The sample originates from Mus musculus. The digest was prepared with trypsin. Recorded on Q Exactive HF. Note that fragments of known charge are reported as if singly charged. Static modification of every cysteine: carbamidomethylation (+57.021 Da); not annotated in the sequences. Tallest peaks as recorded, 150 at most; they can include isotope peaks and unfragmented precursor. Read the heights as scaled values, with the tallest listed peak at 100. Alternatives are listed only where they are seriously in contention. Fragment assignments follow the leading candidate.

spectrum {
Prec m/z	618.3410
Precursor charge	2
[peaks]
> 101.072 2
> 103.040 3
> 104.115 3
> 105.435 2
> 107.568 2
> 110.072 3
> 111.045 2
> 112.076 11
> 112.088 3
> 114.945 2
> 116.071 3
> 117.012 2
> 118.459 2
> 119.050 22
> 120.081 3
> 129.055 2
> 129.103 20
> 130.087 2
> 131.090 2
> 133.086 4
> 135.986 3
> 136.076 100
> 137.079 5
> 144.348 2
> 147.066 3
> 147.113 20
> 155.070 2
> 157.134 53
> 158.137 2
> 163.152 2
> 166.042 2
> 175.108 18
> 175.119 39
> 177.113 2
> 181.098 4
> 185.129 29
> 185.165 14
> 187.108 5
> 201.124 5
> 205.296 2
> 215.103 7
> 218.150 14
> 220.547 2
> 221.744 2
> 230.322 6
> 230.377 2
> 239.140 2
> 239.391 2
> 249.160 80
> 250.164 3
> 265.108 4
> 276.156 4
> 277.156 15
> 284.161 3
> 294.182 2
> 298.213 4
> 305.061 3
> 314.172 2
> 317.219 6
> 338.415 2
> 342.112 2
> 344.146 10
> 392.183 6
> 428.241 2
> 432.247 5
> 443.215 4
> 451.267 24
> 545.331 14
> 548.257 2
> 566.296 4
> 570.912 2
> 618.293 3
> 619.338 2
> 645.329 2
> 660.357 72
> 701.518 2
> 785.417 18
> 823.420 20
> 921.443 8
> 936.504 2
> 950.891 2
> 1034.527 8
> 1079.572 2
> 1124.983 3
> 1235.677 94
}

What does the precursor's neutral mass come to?
Multiplying (m/z − 1.00728) by 2 gives a neutral mass of 1234.667 Da.

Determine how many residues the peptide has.
It has 10 residues.

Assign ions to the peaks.
Imm-R-NH3 112.088
Imm-Y 136.076
Imm-Y+i 137.079
a2 157.134
a2+i 158.137
y1 175.119
b2 185.129
b3 298.213
internal DLY 392.183
y3 451.267
y4 566.296
b7 785.417
y7-NH3 921.443
y8-NH3 1034.527
precursor 1235.677

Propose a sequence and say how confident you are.
- AILSERDLYR [95%]

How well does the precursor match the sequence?
m/z calculated: 618.3408. Resulting error: +0.4 ppm.

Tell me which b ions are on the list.
b2, b3 and b7.

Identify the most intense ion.
Assignment for m/z 136.076: Imm-Y, i.e. the immonium ion of tyrosine.

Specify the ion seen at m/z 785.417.
m/z 785.417, ion b7, the first 7 residues (AILSERD), charge 1+.